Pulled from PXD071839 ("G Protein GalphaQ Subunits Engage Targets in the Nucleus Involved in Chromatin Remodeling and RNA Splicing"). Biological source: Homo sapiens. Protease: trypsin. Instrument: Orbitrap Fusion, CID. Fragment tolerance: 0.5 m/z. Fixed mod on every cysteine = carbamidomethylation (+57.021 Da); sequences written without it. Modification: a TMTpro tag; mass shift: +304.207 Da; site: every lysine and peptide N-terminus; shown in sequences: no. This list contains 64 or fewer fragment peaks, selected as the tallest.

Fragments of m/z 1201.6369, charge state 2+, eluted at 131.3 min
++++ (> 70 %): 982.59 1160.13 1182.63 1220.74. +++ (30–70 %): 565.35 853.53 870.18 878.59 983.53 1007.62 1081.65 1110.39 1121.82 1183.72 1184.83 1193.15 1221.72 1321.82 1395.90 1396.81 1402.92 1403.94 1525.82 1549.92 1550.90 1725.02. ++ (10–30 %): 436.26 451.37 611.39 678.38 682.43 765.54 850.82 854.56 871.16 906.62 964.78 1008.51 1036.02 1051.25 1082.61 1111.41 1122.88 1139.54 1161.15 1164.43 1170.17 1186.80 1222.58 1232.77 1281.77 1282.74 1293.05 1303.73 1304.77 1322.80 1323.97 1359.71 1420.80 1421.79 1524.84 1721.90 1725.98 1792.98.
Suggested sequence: MELSLENVTVEGNACK (near certain, 99%)
Mods: only the fixed ones
Molecular formula: C89[13C]14H174N22[15N]4O34S2
Calculated mass: 2401.2478 Da
Mass error: +4.8 ppm
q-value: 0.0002
Source protein: Telomere-associated protein RIF1 (RIF1, Q5UIP0)
Position in protein: 1890-1905
Species: Homo sapiens
Precursor neutral mass: 2401.259 Da
Interpreted peaks: 451.37 (y1), 611.39 (y2), 682.43 (y3), 853.53 (y5), 982.59 (y6), 1081.65 (y7), 1182.63 (y8), 1281.77 (y9), 1395.90 (y10), 1524.84 (y11), 1725.02 (y13), 436.26 (b1), 565.35 (b2), 678.38 (b3), 765.54 (b4), 878.59 (b5), 1007.62 (b6), 1121.82 (b7), 1220.74 (b8), 1321.82 (b9), 1420.80 (b10), 1549.92 (b11), 1303.73 (b9-H2O), 854.56 (y5+i), 983.53 (y6+i), 1008.51 (b6+i), 1082.61 (y7+i), 1122.88 (b7+i), 1183.72 (y8+i), 1221.72 (b8+i), 1282.74 (y9+i), 1322.80 (b9+i), 1396.81 (y10+i), 1421.79 (b10+i), 1525.82 (y11+i), 1550.90 (b11+i), 1725.98 (y13+i)